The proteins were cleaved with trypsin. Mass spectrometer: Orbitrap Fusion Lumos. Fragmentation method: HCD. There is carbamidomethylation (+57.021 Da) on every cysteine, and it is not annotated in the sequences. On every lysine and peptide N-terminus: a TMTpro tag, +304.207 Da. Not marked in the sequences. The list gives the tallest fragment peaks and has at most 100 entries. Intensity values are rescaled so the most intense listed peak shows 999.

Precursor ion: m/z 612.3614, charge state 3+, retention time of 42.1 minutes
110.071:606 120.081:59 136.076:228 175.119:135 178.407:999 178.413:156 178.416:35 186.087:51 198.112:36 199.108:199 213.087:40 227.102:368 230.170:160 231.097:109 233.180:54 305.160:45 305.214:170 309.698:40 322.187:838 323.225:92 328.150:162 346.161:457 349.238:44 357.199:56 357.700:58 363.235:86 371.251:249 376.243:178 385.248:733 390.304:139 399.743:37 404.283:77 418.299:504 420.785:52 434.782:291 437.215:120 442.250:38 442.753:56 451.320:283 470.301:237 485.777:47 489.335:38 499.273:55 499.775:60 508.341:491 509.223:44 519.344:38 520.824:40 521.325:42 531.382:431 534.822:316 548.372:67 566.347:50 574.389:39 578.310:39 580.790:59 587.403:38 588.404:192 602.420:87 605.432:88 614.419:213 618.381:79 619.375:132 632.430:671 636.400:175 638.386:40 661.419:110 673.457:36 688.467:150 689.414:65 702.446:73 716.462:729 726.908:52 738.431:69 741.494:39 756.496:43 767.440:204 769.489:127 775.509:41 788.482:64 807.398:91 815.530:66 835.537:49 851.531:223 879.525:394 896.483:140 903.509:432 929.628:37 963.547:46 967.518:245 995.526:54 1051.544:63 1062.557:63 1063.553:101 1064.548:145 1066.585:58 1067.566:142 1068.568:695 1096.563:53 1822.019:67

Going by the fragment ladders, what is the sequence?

The precursor sits at m/z 612.3614 with charge 3+, so the neutral mass is 1834.062 Da.

From a start of water plus a proton (19.018), the y ions read from the C-terminal end:
y1 451.320: +432.302 = K(+304.21)
y2 508.341: +57.021 = G
y3 636.400: +128.059 = Q
y4 767.440: +131.040 = M
y5 896.483: +129.043 = E
y6 967.518: +71.035 = A
y7 1066.585: +99.067 = V
Going from the last y ion to the whole peptide (MH+): 768.48 = an unassigned stretch

b-ion series, N-terminus onward, starting at 1.007 (a proton):
b1 418.299: +417.292 = L/I with the terminal +304.21
b2 531.382: +113.083 = L/I
b3 632.430: +101.048 = T
b4 769.489: +137.059 = H

Peptide: ILTHVAEMQGK | calculated mass: 1834.063 Da. Note that the steps do not separate L from I.

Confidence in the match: confident
Assignments:
385.248  b4²⁺
632.430  b3
110.071  immonium H
418.299  b1
508.341  y2
531.382  b2
534.822  b7²⁺
434.782  b5²⁺
451.320  y1
967.518  y6
470.301  b6²⁺
614.419  b3-H2O
767.440  y4
376.243  b4-H2O²⁺
636.400  y3
305.214  whole tag
896.483  y5
390.304  a1
619.375  y3-NH3
769.489  b4
437.215  int HVAE
1066.585  y7
741.494  a4